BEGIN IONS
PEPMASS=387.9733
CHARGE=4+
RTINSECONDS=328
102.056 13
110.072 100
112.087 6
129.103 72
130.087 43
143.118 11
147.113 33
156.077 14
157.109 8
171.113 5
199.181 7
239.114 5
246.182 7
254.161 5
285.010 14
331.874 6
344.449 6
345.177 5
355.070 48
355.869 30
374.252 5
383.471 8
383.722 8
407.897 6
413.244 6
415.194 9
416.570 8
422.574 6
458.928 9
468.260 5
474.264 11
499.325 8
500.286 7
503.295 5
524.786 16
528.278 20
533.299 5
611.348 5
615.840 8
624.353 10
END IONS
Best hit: RPTVRPRSDVTHK
How sure: fairly confident
Mods: none
Formula: C65H113N25O19
Calculated monoisotopic mass: 1547.8645 Da
Mass error: -0.2 ppm
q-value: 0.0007
Taxon: Mus musculus
Observed mass: 1547.864 Da
Order not fixed by the main ion series: R1-P2, T3-D9, V10-T11
Peak identities: 110.072: Imm-H, 112.087: Imm-R-NH3, 129.103: y1-H2O, 130.087: y1-NH3, 147.113: y1, 239.114: int TH, 254.161: b2, 355.869: b9(3+), 383.471: parent-H2O(4+), 383.722: parent-H2O(4+) iso1, 422.574: b11(3+), 468.260: b12(3+), 524.786: b9-NH3(2+), 533.299: b9(2+), 624.353: b11-H2O(2+)

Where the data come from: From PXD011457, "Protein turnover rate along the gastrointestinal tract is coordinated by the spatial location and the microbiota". The sample originates from Mus musculus. Sample details: treatment: germ-free. Digestion: trypsin. The fragmentation method was HCD.